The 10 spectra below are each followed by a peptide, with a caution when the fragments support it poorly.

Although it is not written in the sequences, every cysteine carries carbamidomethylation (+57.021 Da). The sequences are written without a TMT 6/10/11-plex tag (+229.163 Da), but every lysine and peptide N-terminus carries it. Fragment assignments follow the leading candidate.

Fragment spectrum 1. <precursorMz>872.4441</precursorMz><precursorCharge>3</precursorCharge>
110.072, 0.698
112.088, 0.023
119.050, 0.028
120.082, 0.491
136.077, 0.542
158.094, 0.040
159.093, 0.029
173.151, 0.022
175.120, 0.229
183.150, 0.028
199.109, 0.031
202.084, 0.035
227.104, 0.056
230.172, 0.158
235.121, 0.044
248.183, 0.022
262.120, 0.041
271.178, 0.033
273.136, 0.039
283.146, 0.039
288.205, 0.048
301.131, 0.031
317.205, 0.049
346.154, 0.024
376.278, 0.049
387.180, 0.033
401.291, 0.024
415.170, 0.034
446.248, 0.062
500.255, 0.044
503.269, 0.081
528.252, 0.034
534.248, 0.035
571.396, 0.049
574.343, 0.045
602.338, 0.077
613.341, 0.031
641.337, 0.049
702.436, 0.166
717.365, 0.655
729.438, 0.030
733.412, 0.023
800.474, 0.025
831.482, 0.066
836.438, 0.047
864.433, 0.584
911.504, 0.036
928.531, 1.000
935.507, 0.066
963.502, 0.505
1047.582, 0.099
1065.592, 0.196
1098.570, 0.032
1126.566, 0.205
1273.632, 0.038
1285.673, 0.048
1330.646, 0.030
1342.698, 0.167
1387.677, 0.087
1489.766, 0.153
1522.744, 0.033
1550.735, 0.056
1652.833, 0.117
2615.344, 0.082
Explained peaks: y1 +R (175.120) | y2 +L (288.205) | y3 +L (401.291) | y5 +GL (571.396) | y6 +M (702.436) | y7 +E (831.482) | y8 +P (928.531) | y9 +H (1065.592) | y11 +GY (1285.673) | y12 +G (1342.698) | y13 +F (1489.766) | y14 +Y (1652.833) | b1 +S (317.205) | y1-NH3 (158.094) | y2-NH3 (271.178) | y8-NH3 (911.504) | y9-H2O (1047.582) | int PE-CO (199.109) | int PE (227.104) | int HP (235.121) | int FGG (262.120) | int YH-CO (273.136) | int YH (301.131) | int PEMGL (528.252) | int PEMGLL (641.337) | imm(H) (110.072) | imm(R-NH3) (112.088) | imm(F) (120.082) | imm(Y) (136.077) | tag ion (230.172)
Putative peptide: SQGVDFVYFGGYHPEMGLLLR with an M+1 precursor [0.90]
Theoretical neutral mass: 2613.3253 Da
Share of listed intensity explained: 60%
Backbone bonds with an ion: 13 of 20
Neutral mass: 2614.310 Da (M+1 peak)

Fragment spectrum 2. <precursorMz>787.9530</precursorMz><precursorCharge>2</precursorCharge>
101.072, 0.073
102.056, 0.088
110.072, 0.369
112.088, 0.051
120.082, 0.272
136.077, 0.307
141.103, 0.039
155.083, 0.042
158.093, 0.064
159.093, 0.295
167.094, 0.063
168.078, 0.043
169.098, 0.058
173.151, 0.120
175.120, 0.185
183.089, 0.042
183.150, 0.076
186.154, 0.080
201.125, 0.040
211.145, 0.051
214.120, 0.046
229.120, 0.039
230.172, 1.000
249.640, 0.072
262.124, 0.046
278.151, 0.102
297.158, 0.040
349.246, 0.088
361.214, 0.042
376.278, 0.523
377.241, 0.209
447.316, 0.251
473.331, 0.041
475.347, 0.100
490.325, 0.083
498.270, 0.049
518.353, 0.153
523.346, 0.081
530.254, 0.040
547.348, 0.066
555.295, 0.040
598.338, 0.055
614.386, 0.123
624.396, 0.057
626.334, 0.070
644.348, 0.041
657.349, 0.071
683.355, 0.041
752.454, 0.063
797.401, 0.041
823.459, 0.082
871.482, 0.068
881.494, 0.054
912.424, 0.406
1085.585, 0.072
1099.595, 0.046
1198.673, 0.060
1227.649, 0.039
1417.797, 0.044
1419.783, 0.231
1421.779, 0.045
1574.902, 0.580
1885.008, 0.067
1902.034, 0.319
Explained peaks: y1 +K (376.278) | y2 +F (523.346) | y3 +T (624.396) | y4 +Q (752.454) | y5 +E (881.494) | y7 +GF (1085.585) | y8 +L (1198.673) | b1 +F (377.241) | b2 +L (490.325) | b3 +G (547.348) | b5 +FE (823.459) | a1 (349.246) | parent (1574.902) | imm(Q) (101.072) | imm(E) (102.056) | imm(F) (120.082) | tag ion (230.172)
Putative peptide: FLGFEQTFK [0.98]
Theoretical neutral mass: 1573.8910 Da
Share of listed intensity explained: 42%
Backbone bonds with an ion: 8 of 8
Neutral mass: 1573.891 Da

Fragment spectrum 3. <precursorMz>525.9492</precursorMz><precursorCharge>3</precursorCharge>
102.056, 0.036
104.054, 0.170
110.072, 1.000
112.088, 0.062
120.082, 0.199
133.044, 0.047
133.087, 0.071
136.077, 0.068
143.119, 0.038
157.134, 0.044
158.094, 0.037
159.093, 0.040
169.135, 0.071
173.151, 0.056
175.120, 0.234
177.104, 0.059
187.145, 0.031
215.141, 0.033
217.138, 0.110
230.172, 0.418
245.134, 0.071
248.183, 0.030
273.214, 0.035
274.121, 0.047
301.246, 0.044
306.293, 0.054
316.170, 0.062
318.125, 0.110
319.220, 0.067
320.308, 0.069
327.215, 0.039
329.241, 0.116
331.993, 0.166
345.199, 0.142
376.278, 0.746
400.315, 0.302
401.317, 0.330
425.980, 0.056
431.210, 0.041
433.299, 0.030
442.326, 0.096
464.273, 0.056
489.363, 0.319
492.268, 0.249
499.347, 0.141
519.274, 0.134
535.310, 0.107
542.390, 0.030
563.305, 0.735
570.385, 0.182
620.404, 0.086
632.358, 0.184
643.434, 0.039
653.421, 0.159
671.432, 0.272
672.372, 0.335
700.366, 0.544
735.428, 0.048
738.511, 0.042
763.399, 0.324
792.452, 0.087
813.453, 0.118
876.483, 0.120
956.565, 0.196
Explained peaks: y1 +R (175.120) | y4 +ALC (519.274) | y5 +I (632.358) | y6 +M (763.399) | y7 +L (876.483) | b1 +D (345.199) | b2 +F (492.268) | b3 +A (563.305) | b4 +H (700.366) | b5 +L (813.453) | y1-NH3 (158.094) | y2-NH3 (318.125) | y3-NH3 (431.210) | a2 (464.273) | a3 (535.310) | a4 (672.372) | int LM-CO (217.138) | int LM (245.134) | int LC (274.121) | int MIA (316.170) | imm(M) (104.054) | imm(H) (110.072) | imm(R-NH3) (112.088) | imm(F) (120.082) | imm(C(cam)) (133.044) | tag ion (230.172)
Putative peptide: DFAHLMIALCR [0.98]
Theoretical neutral mass: 1574.8264 Da
Share of listed intensity explained: 57%
Backbone bonds with an ion: 8 of 10
Neutral mass: 1574.826 Da

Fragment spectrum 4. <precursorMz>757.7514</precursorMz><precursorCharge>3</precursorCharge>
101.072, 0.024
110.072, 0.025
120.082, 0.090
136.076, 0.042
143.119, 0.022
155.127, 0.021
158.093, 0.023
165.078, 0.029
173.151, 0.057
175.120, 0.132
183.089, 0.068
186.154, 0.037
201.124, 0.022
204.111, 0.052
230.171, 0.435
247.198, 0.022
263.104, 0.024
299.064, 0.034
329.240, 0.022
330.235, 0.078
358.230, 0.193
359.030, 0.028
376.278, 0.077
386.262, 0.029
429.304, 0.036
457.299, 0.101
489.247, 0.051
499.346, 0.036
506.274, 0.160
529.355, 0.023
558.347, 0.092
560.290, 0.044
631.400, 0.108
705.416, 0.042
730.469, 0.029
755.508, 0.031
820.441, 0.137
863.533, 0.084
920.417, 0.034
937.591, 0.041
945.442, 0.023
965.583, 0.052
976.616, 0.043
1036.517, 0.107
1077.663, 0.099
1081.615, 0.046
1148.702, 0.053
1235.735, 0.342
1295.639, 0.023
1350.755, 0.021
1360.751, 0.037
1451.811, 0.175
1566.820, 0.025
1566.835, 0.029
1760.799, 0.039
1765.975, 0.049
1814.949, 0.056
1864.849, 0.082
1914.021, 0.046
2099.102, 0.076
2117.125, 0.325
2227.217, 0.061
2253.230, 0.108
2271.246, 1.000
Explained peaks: nothing assigned
Putative peptide: not identified
Neutral mass: 2270.232 Da

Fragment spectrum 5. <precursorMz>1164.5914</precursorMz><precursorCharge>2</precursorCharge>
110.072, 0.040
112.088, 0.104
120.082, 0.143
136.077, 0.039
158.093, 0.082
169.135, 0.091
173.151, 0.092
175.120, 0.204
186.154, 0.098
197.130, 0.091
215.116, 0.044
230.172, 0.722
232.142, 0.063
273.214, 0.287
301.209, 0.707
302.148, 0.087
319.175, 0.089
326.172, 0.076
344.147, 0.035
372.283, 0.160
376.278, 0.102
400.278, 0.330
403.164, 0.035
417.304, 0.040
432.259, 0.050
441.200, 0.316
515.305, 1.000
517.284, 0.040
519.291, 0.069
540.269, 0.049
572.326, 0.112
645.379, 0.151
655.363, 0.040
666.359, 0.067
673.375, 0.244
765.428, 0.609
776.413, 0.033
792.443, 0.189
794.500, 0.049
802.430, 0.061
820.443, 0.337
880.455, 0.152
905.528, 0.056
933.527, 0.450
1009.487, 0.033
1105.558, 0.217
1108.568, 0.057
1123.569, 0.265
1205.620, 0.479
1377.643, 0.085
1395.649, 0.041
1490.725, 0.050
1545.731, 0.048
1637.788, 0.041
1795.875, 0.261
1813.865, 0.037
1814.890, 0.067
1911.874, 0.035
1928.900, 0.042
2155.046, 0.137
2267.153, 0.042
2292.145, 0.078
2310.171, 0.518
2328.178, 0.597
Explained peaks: y1 +R (175.120) | y7 (820.443) | y15 (1813.865) | y16 +D (1928.900) | b1 +A (301.209) | b2 +V (400.278) | b3 +D (515.305) | y1-NH3 (158.093) | y7-H2O (802.430) | y9-H2O²⁺ (540.269) | y15-H2O (1795.875) | y16-NH3 (1911.874) | b11-H2O (1490.725) | a1 (273.214) | a2 (372.283) | parent (2328.178) | imm(R-NH3) (112.088) | imm(F) (120.082) | imm(Y) (136.077) | tag ion (230.172)
Putative peptide: AVDDSRAWTNYRFAAAER [0.50]
Neutral mass: 2327.168 Da

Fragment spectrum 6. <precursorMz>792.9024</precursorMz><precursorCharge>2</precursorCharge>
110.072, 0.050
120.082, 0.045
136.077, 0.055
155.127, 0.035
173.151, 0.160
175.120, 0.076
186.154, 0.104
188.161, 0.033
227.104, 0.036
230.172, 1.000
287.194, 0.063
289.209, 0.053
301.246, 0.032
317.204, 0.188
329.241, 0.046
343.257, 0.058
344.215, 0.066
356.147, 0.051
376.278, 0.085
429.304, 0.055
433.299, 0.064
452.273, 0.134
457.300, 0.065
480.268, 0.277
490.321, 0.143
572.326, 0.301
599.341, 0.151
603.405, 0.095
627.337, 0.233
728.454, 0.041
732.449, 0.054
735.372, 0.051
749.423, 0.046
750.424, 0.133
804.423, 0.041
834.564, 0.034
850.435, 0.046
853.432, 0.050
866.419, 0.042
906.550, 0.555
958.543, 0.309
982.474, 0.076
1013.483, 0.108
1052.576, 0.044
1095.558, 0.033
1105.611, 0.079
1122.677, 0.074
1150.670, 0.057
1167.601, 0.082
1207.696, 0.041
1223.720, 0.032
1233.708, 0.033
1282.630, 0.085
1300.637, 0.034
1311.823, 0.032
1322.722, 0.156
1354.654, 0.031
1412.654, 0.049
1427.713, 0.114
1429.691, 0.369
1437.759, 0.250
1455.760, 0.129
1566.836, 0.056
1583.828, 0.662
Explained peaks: nothing assigned
Putative peptide: unidentified
Neutral mass: 1583.790 Da

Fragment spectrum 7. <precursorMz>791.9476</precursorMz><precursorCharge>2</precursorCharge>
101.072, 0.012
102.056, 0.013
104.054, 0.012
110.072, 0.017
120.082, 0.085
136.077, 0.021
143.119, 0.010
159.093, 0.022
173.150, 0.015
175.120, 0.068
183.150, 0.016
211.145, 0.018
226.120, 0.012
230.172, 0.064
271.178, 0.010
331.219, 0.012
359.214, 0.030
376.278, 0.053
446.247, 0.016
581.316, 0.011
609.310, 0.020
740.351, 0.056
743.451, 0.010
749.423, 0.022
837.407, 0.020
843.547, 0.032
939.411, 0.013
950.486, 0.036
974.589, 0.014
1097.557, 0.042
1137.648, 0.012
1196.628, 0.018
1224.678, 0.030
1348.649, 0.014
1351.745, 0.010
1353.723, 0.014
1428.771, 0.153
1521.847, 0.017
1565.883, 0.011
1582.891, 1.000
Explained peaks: y1 +R (175.120) | y7 (843.547) | y8 +M (974.589) | y9 +Y (1137.648) | y10 +S (1224.678) | b1 +E (359.214) | b2 +S (446.247) | b3 +Y (609.310) | b4 +M (740.351) | b5 +P (837.407) | b6 +L (950.486) | b7 +F (1097.557) | b8 +V (1196.628) | y2-NH3 (271.178) | a1 (331.219) | a3 (581.316) | parent (1582.891) | imm(E) (102.056) | imm(M) (104.054) | imm(F) (120.082) | imm(Y) (136.077) | tag ion (230.172)
Putative peptide: ESYMPLFVVLR [0.99]
Theoretical neutral mass: 1581.8792 Da
Share of listed intensity explained: 79%
Backbone bonds with an ion: 9 of 10
Neutral mass: 1581.881 Da

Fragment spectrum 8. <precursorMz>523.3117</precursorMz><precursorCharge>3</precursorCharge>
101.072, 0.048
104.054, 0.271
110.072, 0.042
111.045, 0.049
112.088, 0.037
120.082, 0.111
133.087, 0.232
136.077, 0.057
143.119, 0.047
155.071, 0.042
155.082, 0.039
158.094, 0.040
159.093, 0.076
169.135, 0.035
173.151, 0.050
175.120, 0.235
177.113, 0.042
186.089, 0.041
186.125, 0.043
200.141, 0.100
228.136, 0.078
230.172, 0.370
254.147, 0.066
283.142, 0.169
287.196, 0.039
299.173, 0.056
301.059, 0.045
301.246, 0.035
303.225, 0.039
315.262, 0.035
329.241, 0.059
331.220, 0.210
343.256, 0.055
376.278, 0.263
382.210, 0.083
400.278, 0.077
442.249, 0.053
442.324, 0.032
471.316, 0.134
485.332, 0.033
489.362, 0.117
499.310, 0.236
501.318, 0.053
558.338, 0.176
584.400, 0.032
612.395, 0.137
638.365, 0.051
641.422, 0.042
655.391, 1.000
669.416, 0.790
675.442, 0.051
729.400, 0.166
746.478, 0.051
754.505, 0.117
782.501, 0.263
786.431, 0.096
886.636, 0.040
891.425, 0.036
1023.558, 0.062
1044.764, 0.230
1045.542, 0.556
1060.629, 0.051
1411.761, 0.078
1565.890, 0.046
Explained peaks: y1 +R (175.120) | y4 +QVV (501.318) | y5 +G (558.338) | y6 +P (655.391) | y7 +M (786.431) | b1 +T (331.220) | b3 +PA (499.310) | b4 +L (612.395) | b5 +G (669.416) | b6 +L (782.501) | y1-NH3 (158.094) | y6-NH3 (638.365) | a1 (303.225) | a2 (400.278) | a3 (471.316) | a4 (584.400) | a5 (641.422) | a6 (754.505) | int PG (155.082) | int GQ (186.089) | int QV-CO (200.141) | int QV (228.136) | int PGQ (283.142) | int PGQV (382.210) | imm(Q) (101.072) | imm(M) (104.054) | imm(R-NH3) (112.088) | tag ion (230.172)
Putative peptide: TPALGLMPGQVVR [0.99]
Theoretical neutral mass: 1566.9119 Da
Share of listed intensity explained: 62%
Backbone bonds with an ion: 9 of 12
Neutral mass: 1566.913 Da

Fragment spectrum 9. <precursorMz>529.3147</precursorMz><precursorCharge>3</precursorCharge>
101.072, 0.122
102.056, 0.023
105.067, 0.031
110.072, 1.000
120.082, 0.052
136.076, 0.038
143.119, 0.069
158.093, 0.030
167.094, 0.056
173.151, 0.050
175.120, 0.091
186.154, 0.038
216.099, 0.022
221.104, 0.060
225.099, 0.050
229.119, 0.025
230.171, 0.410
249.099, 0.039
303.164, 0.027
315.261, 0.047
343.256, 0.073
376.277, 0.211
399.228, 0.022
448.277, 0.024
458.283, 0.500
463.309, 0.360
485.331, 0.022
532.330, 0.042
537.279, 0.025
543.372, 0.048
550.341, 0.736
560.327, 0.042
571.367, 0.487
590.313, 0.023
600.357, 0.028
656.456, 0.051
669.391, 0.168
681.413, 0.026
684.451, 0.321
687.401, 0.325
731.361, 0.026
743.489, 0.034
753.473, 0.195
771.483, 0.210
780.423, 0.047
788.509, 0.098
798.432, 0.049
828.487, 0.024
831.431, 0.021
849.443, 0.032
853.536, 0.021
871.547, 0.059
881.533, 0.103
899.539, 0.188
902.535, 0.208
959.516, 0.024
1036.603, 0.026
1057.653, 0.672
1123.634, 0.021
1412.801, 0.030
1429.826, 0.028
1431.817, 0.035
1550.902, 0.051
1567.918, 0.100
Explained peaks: y1 +K (376.277) | y2 +S (463.309) | y3 +S (550.341) | y4 +H (687.401) | b1 +L (343.256) | b2 +D (458.283) | b3 +L (571.367) | b4 +L (684.451) | b5 +S (771.483) | b6 +Q (899.539) | b7 +H (1036.603) | b8 +S (1123.634) | y3-H2O (532.330) | y4-H2O (669.391) | y5-NH3 (798.432) | y5-H2O²⁺ (399.228) | b5-H2O (753.473) | b6-H2O (881.533) | a1 (315.261) | a3 (543.372) | a4 (656.456) | a5 (743.489) | a6 (871.547) | int SQ (216.099) | int HS (225.099) | int DL (229.119) | imm(Q) (101.072) | imm(H) (110.072) | tag ion (230.171)
Putative peptide: LDLLSQHSSK [0.99]
Theoretical neutral mass: 1584.9241 Da
Share of listed intensity explained: 73%
Backbone bonds with an ion: 9 of 9
Neutral mass: 1584.922 Da

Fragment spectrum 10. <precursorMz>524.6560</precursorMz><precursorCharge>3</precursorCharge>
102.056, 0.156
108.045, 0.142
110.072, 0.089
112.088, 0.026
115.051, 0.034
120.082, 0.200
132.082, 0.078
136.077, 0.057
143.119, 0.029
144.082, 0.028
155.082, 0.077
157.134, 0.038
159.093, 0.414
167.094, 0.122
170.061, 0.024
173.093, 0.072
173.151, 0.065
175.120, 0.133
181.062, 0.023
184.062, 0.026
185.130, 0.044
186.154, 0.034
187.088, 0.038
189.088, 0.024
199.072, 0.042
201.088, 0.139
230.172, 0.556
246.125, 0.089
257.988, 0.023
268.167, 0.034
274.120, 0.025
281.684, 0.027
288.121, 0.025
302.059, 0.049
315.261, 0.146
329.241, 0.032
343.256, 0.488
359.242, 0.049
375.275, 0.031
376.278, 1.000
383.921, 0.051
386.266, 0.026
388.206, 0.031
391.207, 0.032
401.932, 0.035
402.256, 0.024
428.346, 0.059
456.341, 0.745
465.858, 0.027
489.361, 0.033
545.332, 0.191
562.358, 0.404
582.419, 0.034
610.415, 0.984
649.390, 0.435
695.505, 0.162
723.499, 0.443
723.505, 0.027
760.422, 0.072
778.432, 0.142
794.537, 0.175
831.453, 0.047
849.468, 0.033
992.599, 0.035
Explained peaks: y1 +K (376.278) | y2 +W (562.358) | y2²⁺ (281.684) | y3 +S (649.390) | y4 +E (778.432) | y5 +A (849.468) | b1 +I (343.256) | b2 +I (456.341) | b4 +PG (610.415) | b5 +L (723.499) | b6 +A (794.537) | y2-NH3 (545.332) | y4-H2O (760.422) | y5-H2O (831.453) | b8-H2O (992.599) | a1 (315.261) | a2 (428.346) | a4 (582.419) | a5 (695.505) | int PG (155.082) | int LA-CO (157.134) | int AE-CO (173.093) | int LA (185.130) | int AE (201.088) | int SW-CO (246.125) | int IPG (268.167) | int SW (274.120) | int AES (288.121) | imm(E) (102.056) | imm(W) (159.093) | tag ion (230.172)
Putative peptide: IIPGLAESWK [0.98]
Theoretical neutral mass: 1570.9489 Da
Share of listed intensity explained: 81%
Backbone bonds with an ion: 8 of 9
Neutral mass: 1570.946 Da

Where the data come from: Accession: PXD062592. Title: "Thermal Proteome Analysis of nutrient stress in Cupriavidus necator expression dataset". Sample: Cupriavidus necator H16. For digestion, trypsin was used. Mass spectrometer used: Q Exactive. These are deconvoluted peaks, so an ion of higher charge, the precursor included, can appear at its 1+ m/z.